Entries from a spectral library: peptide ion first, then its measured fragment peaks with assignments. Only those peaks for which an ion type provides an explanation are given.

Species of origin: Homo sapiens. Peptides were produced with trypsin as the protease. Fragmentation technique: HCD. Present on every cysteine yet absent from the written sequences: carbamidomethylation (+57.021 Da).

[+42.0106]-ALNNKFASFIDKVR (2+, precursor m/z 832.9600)
199.1442  51 (a2)
227.1384  26 (b2)
274.1869  14 (y2)
341.1824  21 (b3)
402.2827  23 (y3)
517.3112  19 (y4)
777.4657  16 (y6)
864.4962  47 (y7)
935.5335  92 (y8)
1082.6005  100 (y9)
Reliability: high, 99%